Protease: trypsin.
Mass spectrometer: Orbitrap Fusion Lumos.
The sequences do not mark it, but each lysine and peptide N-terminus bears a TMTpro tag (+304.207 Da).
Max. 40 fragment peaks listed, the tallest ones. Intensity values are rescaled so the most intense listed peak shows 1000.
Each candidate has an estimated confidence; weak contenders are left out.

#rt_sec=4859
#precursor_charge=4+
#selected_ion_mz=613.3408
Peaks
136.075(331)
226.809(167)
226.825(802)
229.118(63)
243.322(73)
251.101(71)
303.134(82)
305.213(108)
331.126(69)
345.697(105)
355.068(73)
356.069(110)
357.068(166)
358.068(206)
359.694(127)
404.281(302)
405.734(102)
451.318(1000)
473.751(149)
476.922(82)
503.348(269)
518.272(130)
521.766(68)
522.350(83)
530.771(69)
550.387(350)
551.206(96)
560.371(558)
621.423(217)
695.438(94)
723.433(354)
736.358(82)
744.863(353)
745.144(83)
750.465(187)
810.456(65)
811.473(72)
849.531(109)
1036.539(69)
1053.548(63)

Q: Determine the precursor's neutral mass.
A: The neutral mass is 2449.334 Da, from (m/z − 1.00728) × 4.

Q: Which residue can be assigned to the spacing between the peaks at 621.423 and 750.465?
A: The observed gap, 129.042, agrees with the residue mass of glutamate (E), 129.043.

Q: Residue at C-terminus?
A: The residue is lysine (K).

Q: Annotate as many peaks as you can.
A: y1 +K (451.32); y2 +V (550.39); y3 +A (621.42); y4 +E (750.47); y5 +V (849.53); b1 +V (404.28); b2 +V (503.35); b3 +G (560.37); b4 +Y (723.43); b7 +SQD (1053.55); a4 (695.44); int(VE) (229.12); int(YS) (251.10); int(SQD) (331.13); imm. Y (136.08); cleaved tag (305.21)

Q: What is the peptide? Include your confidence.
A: VVGYSQDYSNAIVEAVK (99%)

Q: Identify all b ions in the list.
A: b1, b2, b3, b4 and b7.

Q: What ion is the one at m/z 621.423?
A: For m/z 621.423, the assignment is y3: the last 3 residues (AVK), charge 1+.